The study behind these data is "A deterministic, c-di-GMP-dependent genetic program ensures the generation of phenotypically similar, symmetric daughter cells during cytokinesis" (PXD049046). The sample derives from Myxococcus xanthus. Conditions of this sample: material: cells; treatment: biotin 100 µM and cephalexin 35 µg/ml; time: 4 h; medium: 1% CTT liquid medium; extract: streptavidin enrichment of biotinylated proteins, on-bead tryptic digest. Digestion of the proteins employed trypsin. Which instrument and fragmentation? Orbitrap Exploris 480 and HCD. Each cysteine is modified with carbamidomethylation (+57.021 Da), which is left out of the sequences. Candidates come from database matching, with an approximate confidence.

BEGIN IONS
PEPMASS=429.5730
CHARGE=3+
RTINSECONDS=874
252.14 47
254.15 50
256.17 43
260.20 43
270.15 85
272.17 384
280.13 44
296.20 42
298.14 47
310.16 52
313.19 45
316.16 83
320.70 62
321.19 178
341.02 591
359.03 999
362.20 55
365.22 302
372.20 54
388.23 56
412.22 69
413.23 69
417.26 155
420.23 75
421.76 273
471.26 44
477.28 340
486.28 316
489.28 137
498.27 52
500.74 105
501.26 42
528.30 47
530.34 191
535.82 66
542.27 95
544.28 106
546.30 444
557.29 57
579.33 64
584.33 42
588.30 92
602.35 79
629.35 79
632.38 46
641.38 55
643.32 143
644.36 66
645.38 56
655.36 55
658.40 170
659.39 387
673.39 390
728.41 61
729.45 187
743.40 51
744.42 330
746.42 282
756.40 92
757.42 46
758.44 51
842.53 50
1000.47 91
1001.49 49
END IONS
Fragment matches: 417.26 (y3 +NKR), 530.34 (y4 +I), 658.40 (y5 +Q), 729.45 (y6 +A), 365.22 (y6^2+), 842.53 (y7 +L), 421.76 (y7^2+), 486.28 (y8^2+ +E), 535.82 (y9^2+ +V), 579.33 (y10^2+ +S), 641.38 (y5-17), 321.19 (y5-17^2+), 477.28 (y8-18^2+), 298.14 (b3-18), 313.19 (internal LAQ)
Top hit: ESVELAQINKR
P(correct): 99%
Alternative assignments: n/a
Share of listed intensity explained: 27%
Cleavages seen: 8 of 10
Source protein: Transporter (BHS09_32585, A0AAE6G5I4)
Position in protein: 258-268
Precursor neutral mass: 1285.697 Da
Order not fixed by the main ion series: N9-R11
Likely interfering peptide: LSLGTAAAR, 2+, precursor 430.25. Ions: 388.23 (y4), 489.28 (y5), 546.30 (y6), 659.39 (y7), 746.42 (y8)